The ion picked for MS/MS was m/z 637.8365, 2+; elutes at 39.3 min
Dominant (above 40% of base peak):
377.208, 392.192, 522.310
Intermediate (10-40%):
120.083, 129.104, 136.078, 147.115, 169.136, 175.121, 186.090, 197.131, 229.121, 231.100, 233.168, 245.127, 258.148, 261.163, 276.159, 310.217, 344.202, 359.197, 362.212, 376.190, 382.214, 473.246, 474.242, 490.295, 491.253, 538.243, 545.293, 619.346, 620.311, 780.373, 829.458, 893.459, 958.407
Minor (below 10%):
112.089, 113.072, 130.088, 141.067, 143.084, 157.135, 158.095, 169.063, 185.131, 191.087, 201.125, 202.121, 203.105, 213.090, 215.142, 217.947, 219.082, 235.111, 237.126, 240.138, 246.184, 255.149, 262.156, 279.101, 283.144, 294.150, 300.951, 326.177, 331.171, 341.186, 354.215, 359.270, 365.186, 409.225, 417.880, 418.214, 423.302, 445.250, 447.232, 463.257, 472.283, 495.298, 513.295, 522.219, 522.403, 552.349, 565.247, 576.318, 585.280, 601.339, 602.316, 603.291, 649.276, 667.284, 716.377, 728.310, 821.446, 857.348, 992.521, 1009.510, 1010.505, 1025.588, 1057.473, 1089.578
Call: ANPVILEPM(+15.99)M(+15.99)K 0.99
Molecular formula: C55H95N13O17S2
Monoisotopic mass: 1273.6410 Da
Intensity explained: 25%
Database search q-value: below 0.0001
Order not shown by the fragments: P8-M9
Assignments: y4 at 538.243, y1 at 147.115, y7 at 893.459, y1-H2O at 129.104, y6 at 780.373, y9^2 at 545.293, b2 at 186.090, y4-CH4SO at 474.242, b4 at 382.214, y7-CH4SO at 829.458, a2 at 158.095, b3 at 283.144, y5 at 667.284, y6-CH4SO at 716.377, y9-CH4SO^2 at 513.295, a4 at 354.215, y1-NH3 at 130.088, y10^2 at 602.316, y5-H2O at 649.276, y9 at 1089.578, b2-NH3 at 169.063, y5-CH4SO at 603.291, y8 at 992.521, y9-CH4SO at 1025.588, b4-NH3 at 365.186, b5 at 495.298, y7^2 at 447.232, y2 at 294.150, a3 at 255.149

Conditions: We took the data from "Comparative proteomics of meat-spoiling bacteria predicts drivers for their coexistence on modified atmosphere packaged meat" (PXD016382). Experimental condition: material: bacterial cells; medium: meat simulation medium; time: exponential growth phase. Enzyme: trypsin. MS2 spectra: HCD, acquired on Q Exactive HF-X.